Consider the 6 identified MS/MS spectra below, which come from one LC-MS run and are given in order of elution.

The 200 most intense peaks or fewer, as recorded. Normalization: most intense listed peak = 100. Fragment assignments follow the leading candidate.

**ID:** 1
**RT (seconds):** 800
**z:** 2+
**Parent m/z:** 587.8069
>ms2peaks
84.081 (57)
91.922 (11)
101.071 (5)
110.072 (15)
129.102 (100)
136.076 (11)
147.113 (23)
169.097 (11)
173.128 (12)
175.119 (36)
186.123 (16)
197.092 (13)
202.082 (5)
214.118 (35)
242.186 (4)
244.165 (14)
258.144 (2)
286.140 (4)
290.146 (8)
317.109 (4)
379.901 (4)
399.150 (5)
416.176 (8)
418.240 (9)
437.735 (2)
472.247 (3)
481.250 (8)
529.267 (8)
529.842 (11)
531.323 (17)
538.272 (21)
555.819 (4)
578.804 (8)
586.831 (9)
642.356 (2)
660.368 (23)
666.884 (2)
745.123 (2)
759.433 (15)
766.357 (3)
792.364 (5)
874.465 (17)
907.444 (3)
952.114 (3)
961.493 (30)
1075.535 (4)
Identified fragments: 84.081 [K-NH3 immonium] | 175.119 [y1] | 214.118 [b2] | 961.493 [y8] | 660.368 [y5] | 538.272 [y9 2+] | 531.323 [y4] | 874.465 [y7] | 186.123 [a2] | 759.433 [y6] | 197.092 [b2-NH3] | 418.240 [y3] | 578.804 [parent-H2O 2+] | 529.267 [y9-H2O 2+] | 481.250 [y8 2+] | 416.176 [b4] | 290.146 [y2] | 202.082 [internal NS] | 399.150 [b4-NH3] | 317.109 [internal NSD] | 242.186 [internal LK] | 1075.535 [y9] | 472.247 [y8-H2O 2+] | 437.735 [y7 2+] | 642.356 [y5-H2O]
Possible sequences:
1) VNSDVELKDR: confident
Modified residues: none | Elemental formula: C48H83N15O19 | Monoisotopic mass: 1173.5990 Da | Mass error: +0.2 ppm | Matched intensity: 59% | Bond coverage: 9 of 9

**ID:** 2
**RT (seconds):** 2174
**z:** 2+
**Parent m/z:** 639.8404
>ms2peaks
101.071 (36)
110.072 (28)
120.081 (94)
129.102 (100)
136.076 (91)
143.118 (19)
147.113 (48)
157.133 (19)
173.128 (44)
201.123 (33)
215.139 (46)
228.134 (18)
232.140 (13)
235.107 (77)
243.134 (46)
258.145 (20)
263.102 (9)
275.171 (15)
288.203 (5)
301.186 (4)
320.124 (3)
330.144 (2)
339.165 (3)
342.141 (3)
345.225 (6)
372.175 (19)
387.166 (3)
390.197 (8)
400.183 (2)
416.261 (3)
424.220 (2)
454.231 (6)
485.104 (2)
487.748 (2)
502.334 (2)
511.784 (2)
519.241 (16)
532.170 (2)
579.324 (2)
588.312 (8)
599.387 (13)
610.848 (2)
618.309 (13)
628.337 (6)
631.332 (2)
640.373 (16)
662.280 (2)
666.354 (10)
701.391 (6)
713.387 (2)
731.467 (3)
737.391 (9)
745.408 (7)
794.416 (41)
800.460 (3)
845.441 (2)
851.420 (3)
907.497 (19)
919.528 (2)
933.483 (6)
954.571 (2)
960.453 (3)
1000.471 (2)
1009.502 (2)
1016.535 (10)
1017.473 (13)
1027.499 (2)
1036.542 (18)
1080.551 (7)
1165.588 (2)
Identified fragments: 136.076 [Y immonium] | 243.134 [b2] | 215.139 [a2] | 794.416 [y8] | 907.497 [y9] | 372.175 [b3] | 1036.542 [y10] | 232.140 [y2] | 666.354 [y6] | 737.391 [y7] | 345.225 [y3] | 416.261 [y4] | 579.324 [y5] | 1165.588 [y11]
Possible sequences:
1) IEEIGASYAIGR: confident
Modified residues: none | Elemental formula: C56H91N15O19 | Monoisotopic mass: 1277.6616 Da | Mass error: +3.7 ppm | Matched intensity: 30% | Bond coverage: 10 of 11
Probably mixed in: DFGDNLVEDQK, 2+, precursor 640.29. Ions: 147.113 [y1] | 263.102 [b2] | 275.171 [y2] | 320.124 [b3] | 390.197 [y3] | 519.241 [y4] | 618.309 [y5] | 662.280 [b6] | 845.441 [y7]

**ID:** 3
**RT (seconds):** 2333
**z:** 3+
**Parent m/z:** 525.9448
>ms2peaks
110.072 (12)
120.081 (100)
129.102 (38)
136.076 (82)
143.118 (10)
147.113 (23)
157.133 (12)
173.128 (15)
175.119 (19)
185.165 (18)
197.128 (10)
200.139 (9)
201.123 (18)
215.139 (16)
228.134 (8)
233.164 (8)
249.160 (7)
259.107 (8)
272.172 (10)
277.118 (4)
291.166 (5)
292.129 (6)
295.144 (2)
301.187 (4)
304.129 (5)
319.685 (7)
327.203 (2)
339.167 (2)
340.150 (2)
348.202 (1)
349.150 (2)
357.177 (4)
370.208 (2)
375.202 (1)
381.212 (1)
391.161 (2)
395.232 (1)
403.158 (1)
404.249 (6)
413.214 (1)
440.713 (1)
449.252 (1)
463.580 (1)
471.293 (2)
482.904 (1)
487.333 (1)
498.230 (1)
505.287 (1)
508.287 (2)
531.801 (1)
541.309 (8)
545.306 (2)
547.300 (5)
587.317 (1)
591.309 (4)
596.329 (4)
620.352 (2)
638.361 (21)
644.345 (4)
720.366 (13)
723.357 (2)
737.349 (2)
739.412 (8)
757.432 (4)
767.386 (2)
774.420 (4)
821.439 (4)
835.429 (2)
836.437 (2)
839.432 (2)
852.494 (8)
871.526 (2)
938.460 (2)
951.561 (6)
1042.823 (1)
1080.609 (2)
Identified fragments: 120.081 [F immonium] | 136.076 [Y immonium] | 129.102 [y1-H2O] | 147.113 [y1] | 638.361 [y6] | 215.139 [internal IT] | 110.072 [H immonium] | 197.128 [internal IT-H2O] | 852.494 [y8] | 541.309 [y5] | 739.412 [y7] | 319.685 [y6 2+] | 404.249 [y4] | 292.129 [internal YQ] | 951.561 [y9] | 291.166 [y3] | 357.177 [internal QEV] | 1080.609 [y10] | 339.167 [internal QEV-H2O] | 620.352 [y6-H2O] | 370.208 [y7 2+] | 938.460 [b8] | 349.150 [internal GYQ] | 531.801 [y10-H2O 2+] | 348.202 [internal PHI] | 449.252 [internal ITPH]
Possible sequences:
1) FGYQEVITPHIGSK: confident
Modified residues: none | Elemental formula: C73H110N18O21 | Monoisotopic mass: 1574.8093 Da | Mass error: +2.1 ppm | Matched intensity: 61% | Bond coverage: 9 of 13

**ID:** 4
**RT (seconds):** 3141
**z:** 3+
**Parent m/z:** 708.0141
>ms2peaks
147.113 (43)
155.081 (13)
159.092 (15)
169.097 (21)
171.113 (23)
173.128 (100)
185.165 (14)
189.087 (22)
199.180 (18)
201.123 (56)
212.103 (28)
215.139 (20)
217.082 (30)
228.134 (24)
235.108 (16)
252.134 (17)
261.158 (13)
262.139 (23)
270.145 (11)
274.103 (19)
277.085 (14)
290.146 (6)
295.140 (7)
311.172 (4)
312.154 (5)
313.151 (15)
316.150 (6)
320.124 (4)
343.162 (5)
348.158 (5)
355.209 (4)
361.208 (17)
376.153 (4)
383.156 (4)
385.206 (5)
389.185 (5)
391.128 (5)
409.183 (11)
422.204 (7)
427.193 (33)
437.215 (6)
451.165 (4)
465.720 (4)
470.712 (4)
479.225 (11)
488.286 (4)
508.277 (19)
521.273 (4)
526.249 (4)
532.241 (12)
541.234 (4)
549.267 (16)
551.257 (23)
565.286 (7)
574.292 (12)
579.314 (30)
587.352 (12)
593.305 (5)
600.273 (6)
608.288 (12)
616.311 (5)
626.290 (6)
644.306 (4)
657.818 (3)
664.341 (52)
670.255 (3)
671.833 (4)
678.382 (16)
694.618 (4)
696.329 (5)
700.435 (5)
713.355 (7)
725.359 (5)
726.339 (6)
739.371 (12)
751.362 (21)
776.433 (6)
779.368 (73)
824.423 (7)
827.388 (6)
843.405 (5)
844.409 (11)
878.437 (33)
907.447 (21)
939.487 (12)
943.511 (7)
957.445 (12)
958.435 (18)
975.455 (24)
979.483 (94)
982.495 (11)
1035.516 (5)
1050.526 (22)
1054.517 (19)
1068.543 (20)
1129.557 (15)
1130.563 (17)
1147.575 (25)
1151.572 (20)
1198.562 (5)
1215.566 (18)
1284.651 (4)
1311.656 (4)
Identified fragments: 979.483 [y8] | 779.368 [y6] | 664.341 [y5] | 878.437 [y7] | 427.193 [internal NPNT] | 1147.575 [y10] | 975.455 [b9] | 551.257 [y4] | 171.113 [b2] | 1050.526 [y9] | 958.435 [b9-NH3] | 252.134 [internal PAT-H2O] | 1130.563 [y10-H2O M+1] | 549.267 [b5] | 313.151 [internal PNT] | 1129.557 [y10-H2O] | 957.445 [b9-H2O] | 532.241 [b5-NH3] | 574.292 [y10 2+] | 270.145 [internal PAT] | 844.409 [y15 2+] | 565.286 [y10-H2O 2+] | 295.140 [internal PNT-H2O] | 290.146 [y2] | 437.215 [y3] | 316.150 [internal TVD] | 343.162 [internal DLN] | 843.405 [b8-H2O] | 521.273 [a5]
Possible sequences:
1) IGTYNPNTNPATVDLNFDR: confident
Modified residues: none | Elemental formula: C92H140N26O32 | Monoisotopic mass: 2121.0127 Da | Mass error: +3.7 ppm | Matched intensity: 39% | Bond coverage: 12 of 18
Probably mixed in: SEGSFGVGDFGDLK, 2+, precursor 707.83. Ions: 147.113 [y1] | 217.082 [b2] | 274.103 [b3] | 579.314 [y5] | 751.362 [y7] | 907.447 [y9] | 1054.517 [y10]

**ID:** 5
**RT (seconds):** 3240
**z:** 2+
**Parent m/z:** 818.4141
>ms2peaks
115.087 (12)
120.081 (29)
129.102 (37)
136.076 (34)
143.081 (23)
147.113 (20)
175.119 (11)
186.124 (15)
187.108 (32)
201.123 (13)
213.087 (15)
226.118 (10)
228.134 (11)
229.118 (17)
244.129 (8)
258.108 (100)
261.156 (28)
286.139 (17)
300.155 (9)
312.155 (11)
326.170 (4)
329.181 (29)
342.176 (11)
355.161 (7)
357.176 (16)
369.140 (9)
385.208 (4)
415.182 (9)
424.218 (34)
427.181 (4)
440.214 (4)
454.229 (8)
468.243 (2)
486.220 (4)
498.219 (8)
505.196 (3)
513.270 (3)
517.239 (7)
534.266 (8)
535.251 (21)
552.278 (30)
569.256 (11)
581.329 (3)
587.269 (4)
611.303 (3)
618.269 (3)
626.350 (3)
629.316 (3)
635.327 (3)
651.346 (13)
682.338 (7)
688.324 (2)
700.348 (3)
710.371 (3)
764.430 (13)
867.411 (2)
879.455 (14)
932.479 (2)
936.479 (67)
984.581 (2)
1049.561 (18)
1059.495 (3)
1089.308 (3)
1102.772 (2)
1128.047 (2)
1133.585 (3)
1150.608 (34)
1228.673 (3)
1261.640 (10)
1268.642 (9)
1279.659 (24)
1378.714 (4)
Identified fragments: 258.108 [b3] | 936.479 [y8] | 129.102 [y1-H2O] | 1150.608 [y10] | 424.218 [y3] | 136.076 [Y immonium] | 552.278 [y4] | 329.181 [a4] | 261.156 [y2] | 1279.659 [y11] | 143.081 [b2] | 535.251 [y4-NH3] | 147.113 [y1] | 1049.561 [y9] | 286.139 [internal ADV] | 229.118 [internal VE] | 357.176 [b4] | 879.455 [y7] | 651.346 [y5] | 764.430 [y6] | 201.123 [internal VE-CO] | 115.087 [a2] | 228.134 [internal VQ] | 569.256 [b6-H2O] | 1261.640 [y11-H2O] | 415.182 [internal ADVE] | 244.129 [y2-NH3] | 534.266 [y4-H2O] | 682.338 [b7-H2O] | 1378.714 [y12] | 385.208 [internal GDLV] | 486.220 [b5] | 587.269 [b6] | 700.348 [b7] | 1133.585 [y10-NH3]
Possible sequences:
1) AADVETLGDLVQYNK: confident
Modified residues: none | Elemental formula: C71H114N18O26 | Monoisotopic mass: 1634.8152 Da | Mass error: -0.9 ppm | Matched intensity: 74% | Bond coverage: 13 of 14

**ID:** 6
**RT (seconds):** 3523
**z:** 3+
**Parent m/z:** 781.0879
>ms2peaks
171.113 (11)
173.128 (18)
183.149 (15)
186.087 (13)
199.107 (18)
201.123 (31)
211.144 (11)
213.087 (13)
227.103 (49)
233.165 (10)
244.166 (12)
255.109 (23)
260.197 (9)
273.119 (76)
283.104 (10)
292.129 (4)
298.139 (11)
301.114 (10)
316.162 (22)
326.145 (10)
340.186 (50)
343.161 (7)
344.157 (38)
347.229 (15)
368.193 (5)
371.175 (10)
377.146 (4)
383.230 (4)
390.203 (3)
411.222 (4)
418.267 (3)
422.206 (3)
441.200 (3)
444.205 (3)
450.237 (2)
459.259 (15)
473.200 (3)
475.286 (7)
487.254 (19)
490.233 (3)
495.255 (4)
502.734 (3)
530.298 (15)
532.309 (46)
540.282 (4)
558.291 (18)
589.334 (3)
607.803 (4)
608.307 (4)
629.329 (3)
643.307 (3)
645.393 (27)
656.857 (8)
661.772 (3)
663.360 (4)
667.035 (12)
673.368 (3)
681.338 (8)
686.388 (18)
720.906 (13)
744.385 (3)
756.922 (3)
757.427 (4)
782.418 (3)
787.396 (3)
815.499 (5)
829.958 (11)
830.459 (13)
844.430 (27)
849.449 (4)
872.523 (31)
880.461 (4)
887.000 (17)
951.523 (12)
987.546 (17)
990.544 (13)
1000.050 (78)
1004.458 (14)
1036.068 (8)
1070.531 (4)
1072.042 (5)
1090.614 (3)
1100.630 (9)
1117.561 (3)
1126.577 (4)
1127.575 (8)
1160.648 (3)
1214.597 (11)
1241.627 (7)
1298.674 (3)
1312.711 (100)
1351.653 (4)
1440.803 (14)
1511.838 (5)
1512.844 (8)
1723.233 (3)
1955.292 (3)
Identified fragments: 1312.711 [y14] | 273.119 [b3] | 340.186 [internal PEL] | 227.103 [internal PE] | 532.309 [y6] | 344.157 [b4] | 201.123 [y4-NH3 2+] | 872.523 [y10] | 645.393 [y7] | 255.109 [b3-H2O] | 316.162 [a4] | 487.254 [internal PELF] | 686.388 [internal PELFAK] | 199.107 [internal PE-CO] | 558.291 [internal PELFA] | 987.546 [y11] | 347.229 [y3] | 1440.803 [y15] | 830.459 [y17 2+ M+1] | 720.906 [y15 2+] | 213.087 [internal PD] | 186.087 [internal NA] | 990.544 [y20-H2O 2+] | 171.113 [internal GL] | 829.958 [y17 2+] | 298.139 [internal APE] | 326.145 [b4-H2O] | 260.197 [y2] | 1100.630 [y12] | 656.857 [y14 2+] | 1512.844 [y16 M+1] | 343.161 [internal IDGG] | 475.286 [y5] | 1511.838 [y16] | 815.499 [y9] | 411.222 [internal APEL] | 390.203 [internal ELF] | 418.267 [y4] | 441.200 [internal PDID]
Possible sequences:
1) ASNAPELFAKPDIDGGLIGGASLK: confident
Modified residues: none | Elemental formula: C104H169N27O34 | Monoisotopic mass: 2340.2325 Da | Mass error: +4.0 ppm | Matched intensity: 63% | Bond coverage: 16 of 23

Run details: enzyme=trypsin. Source instrument: Q Exactive HF.